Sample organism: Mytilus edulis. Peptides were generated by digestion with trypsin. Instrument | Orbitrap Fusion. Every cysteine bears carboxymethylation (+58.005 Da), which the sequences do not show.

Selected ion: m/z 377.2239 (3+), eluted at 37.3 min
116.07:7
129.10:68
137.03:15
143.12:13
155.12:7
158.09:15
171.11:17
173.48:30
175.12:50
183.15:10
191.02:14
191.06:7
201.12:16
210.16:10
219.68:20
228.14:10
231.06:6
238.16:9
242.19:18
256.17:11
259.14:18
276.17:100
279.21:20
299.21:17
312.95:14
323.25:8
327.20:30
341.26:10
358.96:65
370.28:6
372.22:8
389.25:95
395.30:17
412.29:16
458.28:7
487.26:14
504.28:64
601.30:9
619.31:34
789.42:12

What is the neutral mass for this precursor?
Applying (m/z − 1.00728) × 3 yields 1128.650 Da.

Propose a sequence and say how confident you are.
LKVAVDDLTR (near certain, 99%)

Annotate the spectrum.
- int(VA-28), 143.12
- y1-17, 158.09
- int(VA), 171.11
- y1, 175.12
- int(DD), 231.06
- b2, 242.19
- y2-17, 259.14
- y2, 276.17
- int(KVA), 299.21
- b3-18, 323.25
- b3, 341.26
- y3-17, 372.22
- y3, 389.25
- b4, 412.29
- y4-17, 487.26
- y4, 504.28
- y5-18, 601.30
- y5, 619.31
- y7, 789.42

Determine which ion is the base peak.
m/z 276.17 is labelled y2, which refers to the last 2 residues (TR), charge 1+.